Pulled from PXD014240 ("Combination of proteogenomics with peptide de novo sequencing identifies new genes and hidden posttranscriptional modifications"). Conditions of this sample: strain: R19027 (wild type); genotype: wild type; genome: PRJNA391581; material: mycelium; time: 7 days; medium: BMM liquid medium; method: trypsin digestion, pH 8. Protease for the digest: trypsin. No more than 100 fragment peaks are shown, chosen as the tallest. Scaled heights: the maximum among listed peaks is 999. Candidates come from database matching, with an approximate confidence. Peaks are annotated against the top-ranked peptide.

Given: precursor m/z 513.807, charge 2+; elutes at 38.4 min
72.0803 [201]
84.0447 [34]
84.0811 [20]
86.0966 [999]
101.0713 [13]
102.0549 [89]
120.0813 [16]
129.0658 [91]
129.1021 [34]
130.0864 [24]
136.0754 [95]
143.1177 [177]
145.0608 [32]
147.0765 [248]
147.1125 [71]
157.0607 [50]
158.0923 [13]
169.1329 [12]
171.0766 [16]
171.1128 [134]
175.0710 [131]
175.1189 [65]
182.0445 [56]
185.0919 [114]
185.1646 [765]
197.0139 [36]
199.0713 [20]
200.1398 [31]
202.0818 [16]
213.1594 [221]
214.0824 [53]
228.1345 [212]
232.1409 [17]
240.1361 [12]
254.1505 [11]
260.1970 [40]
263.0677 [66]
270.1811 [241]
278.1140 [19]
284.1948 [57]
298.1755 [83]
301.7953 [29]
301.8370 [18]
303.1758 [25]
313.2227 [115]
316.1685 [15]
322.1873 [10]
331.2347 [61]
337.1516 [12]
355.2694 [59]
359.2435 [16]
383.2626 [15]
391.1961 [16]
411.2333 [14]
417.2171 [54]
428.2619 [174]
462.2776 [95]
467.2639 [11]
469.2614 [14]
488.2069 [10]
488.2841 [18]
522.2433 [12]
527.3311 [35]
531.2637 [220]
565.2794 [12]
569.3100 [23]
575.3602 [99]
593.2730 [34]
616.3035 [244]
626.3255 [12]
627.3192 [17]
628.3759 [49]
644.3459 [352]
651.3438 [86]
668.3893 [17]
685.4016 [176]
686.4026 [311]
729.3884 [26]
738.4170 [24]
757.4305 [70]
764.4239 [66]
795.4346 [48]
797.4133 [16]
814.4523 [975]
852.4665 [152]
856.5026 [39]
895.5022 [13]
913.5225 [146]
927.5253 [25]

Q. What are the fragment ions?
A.
ion	m/z
y1 +R	175.1189
y2 +G	232.1409
y3 +A	303.1758
y4 +N	417.2171
y5 +N	531.2637
y6 +L	644.3459
y7 +L	757.4305
y8 +G	814.4523
b2 +VI	213.1594
b3 +G	270.1811
b4 +L	383.2626
y1-NH3	158.0923
y6-NH3	627.3192
a2	185.1646
a4	355.2694
int(AG-CO)	101.0713
int(AG)	129.0658
int(IG-CO)	143.1177
int(IG)	171.1128
int(LN-CO)	200.1398
int(LN)	228.1345
int(IGL)	284.1948
imm(V)	72.0803
imm(L/I)	86.0966

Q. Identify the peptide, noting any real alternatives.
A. VIGLLNNAGR
Match probability: 0.99
Looks chimeric with: SSGGYIMALK, 2+, precursor 513.77. Ions: y1 147.1125, b2 175.0710, y2 260.1970, y3 331.2347, y5 575.3602, y6 738.4170, y8 852.4665